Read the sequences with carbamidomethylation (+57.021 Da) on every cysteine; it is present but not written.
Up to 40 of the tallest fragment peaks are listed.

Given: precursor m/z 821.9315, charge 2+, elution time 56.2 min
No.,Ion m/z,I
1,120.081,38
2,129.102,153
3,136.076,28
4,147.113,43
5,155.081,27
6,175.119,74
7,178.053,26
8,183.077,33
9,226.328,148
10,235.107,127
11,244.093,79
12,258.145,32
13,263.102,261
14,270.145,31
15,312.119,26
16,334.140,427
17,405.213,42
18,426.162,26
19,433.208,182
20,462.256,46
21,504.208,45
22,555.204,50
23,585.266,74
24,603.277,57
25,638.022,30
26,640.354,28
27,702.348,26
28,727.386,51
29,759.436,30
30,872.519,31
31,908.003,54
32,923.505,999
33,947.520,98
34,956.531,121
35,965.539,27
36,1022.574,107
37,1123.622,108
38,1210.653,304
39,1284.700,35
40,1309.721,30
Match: DFAVSTVPVSGASHLR (confident)
Mods: none; Theoretical neutral mass: 1641.8475 Da; Mass error: +0.6 ppm; Backbone bonds with an ion: 9 of 15; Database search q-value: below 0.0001; Neutral mass: 1641.848 Da; Residues the ladder does not order: D1-F2, P8-V9, G11-L15
Peak annotations:
m/z 120.081: imm F
m/z 175.119: y1
m/z 235.107: a2
m/z 258.145: AVS internal
m/z 263.102: b2
m/z 334.140: b3
m/z 405.213: y8-17^2
m/z 433.208: b4
m/z 462.256: y9^2
m/z 603.277: b6-18
m/z 640.354: y6
m/z 702.348: b7-18
m/z 727.386: y7
m/z 923.505: y9
m/z 1022.574: y10
m/z 1123.622: y11
m/z 1210.653: y12
m/z 1309.721: y13

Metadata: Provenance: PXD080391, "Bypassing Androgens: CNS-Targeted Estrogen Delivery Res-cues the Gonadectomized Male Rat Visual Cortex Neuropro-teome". The sample was prepared from Rattus norvegicus. Experimental condition: strain: Brown Norway; material: visual cortex; treatment: orchiectomy. Digestion was done with trypsin. Instrument used: Orbitrap Exploris 480.